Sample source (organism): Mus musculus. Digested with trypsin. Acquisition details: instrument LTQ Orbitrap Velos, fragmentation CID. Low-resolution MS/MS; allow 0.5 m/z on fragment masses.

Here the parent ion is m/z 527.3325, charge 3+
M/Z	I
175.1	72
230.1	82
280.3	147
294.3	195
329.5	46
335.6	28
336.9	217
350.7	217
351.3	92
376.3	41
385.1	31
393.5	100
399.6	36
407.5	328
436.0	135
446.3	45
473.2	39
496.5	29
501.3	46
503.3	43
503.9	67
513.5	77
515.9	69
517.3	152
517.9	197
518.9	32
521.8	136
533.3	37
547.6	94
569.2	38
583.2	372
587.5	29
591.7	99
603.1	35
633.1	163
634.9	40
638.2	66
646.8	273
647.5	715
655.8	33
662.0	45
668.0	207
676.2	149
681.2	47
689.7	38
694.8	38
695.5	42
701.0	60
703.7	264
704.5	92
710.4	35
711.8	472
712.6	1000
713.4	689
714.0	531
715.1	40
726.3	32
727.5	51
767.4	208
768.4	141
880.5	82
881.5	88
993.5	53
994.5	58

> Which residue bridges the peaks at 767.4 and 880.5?
gap=113.1; residue=leucine or isoleucine (L/I); residue mass=113.1

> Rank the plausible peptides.
(+229.16)-K(+229.16)ILGYMQLR (99%)

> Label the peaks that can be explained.
175.1 [y1] | 710.4 [y5] | 767.4 [y6] | 880.5 [y7] | 993.5 [y8] | 587.5 [b1] | 294.3 [b1++] | 350.7 [b2++] | 407.5 [b3++] | 436.0 [b4++] | 517.3 [b5++] | 583.2 [b6++] | 646.8 [b7++] | 703.7 [b8++]

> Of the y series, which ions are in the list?
y1, y5, y6, y7 and y8.

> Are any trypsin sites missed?
Missed cleavage count: 1; located after K1.